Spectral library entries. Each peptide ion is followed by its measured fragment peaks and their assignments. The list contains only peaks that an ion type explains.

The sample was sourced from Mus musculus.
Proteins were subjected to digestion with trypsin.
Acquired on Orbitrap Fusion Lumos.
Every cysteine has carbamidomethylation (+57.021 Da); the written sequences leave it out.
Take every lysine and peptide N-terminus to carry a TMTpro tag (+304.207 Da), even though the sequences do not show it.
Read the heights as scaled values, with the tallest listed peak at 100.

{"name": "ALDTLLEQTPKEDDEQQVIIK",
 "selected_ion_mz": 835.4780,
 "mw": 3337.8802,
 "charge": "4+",
 "masses": [101.072, 102.056, 305.217, 451.322, 489.343, 564.408, 604.372, 677.501, 687.409, 705.412, 776.565, 790.503, 800.496, 818.501, 931.593, 1060.620, 1188.686],
 "heights": [11, 7, 37, 100, 7, 56, 23, 42, 15, 49, 13, 10, 13, 72, 21, 12, 8],
 "assignment": ["imm Q", "imm E", "intact tag", "y1", "b2", "y2", "b3", "y3", "b4-H2O", "b4", "y4", "a5", "b5-H2O", "b5", "b6", "b7", "b8"]}
P(correct): 99%

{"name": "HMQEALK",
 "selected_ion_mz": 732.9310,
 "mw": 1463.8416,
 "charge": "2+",
 "masses": [110.072, 389.152, 414.281, 442.276, 451.322, 564.405, 573.317, 635.444, 701.379, 764.491, 802.426, 830.421, 901.452, 1014.543, 1023.589],
 "heights": [19, 13, 51, 100, 55, 28, 50, 41, 48, 26, 19, 50, 38, 26, 42],
 "assignment": ["imm H", "internal-MQE", "a1", "b1", "y1", "y2", "b2", "y3", "b3", "y4", "a4", "b4", "b5", "b6", "y6"]}
P(correct): 99%

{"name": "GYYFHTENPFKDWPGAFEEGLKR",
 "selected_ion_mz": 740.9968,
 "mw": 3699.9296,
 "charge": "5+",
 "masses": [110.072, 120.081, 136.076, 159.093, 175.120, 239.115, 305.216, 362.238, 389.269, 486.750, 525.302, 528.267, 537.272, 592.792, 601.794, 649.815, 650.319, 655.883, 658.820, 660.369, 688.365, 703.368, 704.401, 704.904, 792.462, 795.783, 796.118, 797.437, 797.946, 807.440, 835.434, 972.498, 1407.804],
 "heights": [100, 35, 18, 8, 12, 5, 7, 4, 6, 12, 21, 9, 9, 5, 6, 4, 6, 6, 8, 11, 44, 4, 23, 24, 10, 8, 15, 10, 15, 13, 57, 4, 12],
 "assignment": ["imm H", "imm F", "imm Y", "imm W", "y1", "internal-HT", "intact tag", "b1", "y4++", "b5++", "b2", "b6-H2O++", "b6++", "b7-H2O++", "b7++", "b8-H2O++", "b8-H2O++ iso1", "y9++", "b8++", "a3", "b3", "b12+++", "y10++", "y10++ iso1", "internal-PFKD", "y15+++", "y15+++ iso1", "y11++", "y11++ iso1", "a4", "b4", "b5", "y10"]}
P(correct): 99%